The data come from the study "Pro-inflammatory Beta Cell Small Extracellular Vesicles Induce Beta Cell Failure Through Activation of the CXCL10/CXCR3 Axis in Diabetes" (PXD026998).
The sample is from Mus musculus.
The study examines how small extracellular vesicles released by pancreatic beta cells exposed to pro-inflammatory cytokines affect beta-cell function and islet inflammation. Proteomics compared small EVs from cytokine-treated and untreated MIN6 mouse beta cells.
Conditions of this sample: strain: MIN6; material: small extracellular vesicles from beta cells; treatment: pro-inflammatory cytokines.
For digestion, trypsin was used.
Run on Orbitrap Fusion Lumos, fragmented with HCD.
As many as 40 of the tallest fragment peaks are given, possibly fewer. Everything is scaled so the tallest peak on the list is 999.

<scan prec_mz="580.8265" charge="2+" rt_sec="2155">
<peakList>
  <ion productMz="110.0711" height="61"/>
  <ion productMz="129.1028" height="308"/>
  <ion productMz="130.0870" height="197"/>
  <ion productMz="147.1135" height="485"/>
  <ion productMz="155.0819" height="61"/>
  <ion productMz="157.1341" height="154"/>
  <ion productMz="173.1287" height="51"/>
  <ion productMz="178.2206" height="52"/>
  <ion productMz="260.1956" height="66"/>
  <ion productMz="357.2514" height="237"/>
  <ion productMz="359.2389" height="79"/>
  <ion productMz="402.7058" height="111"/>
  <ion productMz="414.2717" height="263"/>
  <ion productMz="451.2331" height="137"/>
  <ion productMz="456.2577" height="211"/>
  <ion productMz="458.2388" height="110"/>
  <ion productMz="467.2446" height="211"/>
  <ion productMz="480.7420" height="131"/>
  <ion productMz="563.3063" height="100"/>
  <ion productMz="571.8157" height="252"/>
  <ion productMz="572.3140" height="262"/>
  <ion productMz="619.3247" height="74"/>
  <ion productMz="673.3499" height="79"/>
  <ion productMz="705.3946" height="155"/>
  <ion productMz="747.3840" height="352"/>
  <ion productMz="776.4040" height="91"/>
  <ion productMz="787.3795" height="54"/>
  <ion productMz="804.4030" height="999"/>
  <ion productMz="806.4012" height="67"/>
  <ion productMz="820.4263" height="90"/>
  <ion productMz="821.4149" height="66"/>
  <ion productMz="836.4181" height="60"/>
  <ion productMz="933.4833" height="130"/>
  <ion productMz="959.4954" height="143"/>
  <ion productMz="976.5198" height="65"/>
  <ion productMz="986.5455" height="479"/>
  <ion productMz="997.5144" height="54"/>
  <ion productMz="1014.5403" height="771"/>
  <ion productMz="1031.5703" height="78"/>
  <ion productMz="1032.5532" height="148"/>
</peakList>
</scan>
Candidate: AIRDYQGPLK
Match probability: 99%
Mods: none | Molecular formula: C52H85N15O15 | Monoisotopic mass: 1159.6350 Da | Explained intensity: 81% | Bonds covered: 8 of 9 | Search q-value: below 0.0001 | Source protein: ATP-citrate synthase (Acly, Q91V92) | Organism: Mus musculus | Neutral mass: 1159.638 Da | Order taken from the database: A1-I2
Peak assignments: 129.1028 y1-H2O, 130.0870 y1-NH3, 147.1135 y1, 155.0819 int. GP, 157.1341 a2, 260.1956 y2, 357.2514 y3, 402.7058 b7^2, 414.2717 y4, 451.2331 b8^2, 456.2577 b4, 571.8157 precursor-H2O^2, 572.3140 precursor-NH3^2, 619.3247 b5, 705.3946 y6, 747.3840 b6, 776.4040 a7, 787.3795 b7-NH3, 804.4030 b7, 820.4263 y7, 959.4954 y8-NH3, 976.5198 y8, 986.5455 a9, 997.5144 b9-NH3, 1014.5403 b9